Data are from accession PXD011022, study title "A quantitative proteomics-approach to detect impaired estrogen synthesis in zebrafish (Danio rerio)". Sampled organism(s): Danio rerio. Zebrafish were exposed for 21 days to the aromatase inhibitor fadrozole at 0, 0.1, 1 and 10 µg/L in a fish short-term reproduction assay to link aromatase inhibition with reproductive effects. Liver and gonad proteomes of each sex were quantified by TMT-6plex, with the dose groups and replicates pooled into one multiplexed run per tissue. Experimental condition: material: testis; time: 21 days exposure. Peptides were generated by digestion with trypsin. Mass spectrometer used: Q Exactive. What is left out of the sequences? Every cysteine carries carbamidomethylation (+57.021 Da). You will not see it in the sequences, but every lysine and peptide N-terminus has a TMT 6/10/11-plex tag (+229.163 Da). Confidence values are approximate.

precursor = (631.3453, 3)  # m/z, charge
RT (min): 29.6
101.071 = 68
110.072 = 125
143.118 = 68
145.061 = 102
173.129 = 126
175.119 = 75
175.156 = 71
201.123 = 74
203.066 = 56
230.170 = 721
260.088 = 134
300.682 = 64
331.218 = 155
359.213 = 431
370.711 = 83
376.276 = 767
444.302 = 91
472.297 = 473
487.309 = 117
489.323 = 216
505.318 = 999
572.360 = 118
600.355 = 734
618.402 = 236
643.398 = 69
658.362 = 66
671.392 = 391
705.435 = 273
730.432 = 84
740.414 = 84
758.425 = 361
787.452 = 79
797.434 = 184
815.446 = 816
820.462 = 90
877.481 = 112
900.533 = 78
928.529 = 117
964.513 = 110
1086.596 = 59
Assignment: ELQASGLSGDSLEK (99%)
Modifications: only the fixed ones
Molecular formula: C75[13C]8H140N18[15N]2O29
Calculated mass: 1891.0304 Da
Matched intensity: 91%
Bond coverage: 13 of 13
Protein: Glucose-6-phosphate isomerase (gpia, A0A8M1PDD1)
Position in protein: 447-460
Protein's organism: Danio rerio
Explained peaks: 101.071 Q immonium | 145.061 int. SG | 173.129 int. LS-CO | 201.123 int. LS | 203.066 int. DS | 230.170 tag ion | 260.088 int. SGD | 331.218 a1+ | 359.213 b1+ | 376.276 y1+ | 444.302 a2+ | 472.297 b2+ | 487.309 y2-H2O+ | 505.318 y2+ | 572.360 a3+ | 600.355 b3+ | 618.402 y3+ | 643.398 a4+ | 671.392 b4+ | 705.435 y4+ | 730.432 a5+ | 740.414 b5-H2O+ | 758.425 b5+ | 787.452 a6+ | 797.434 b6-H2O+ | 815.446 b6+ | 820.462 y5+ | 877.481 y6+ | 900.533 a7+ | 928.529 b7+ | 964.513 y7+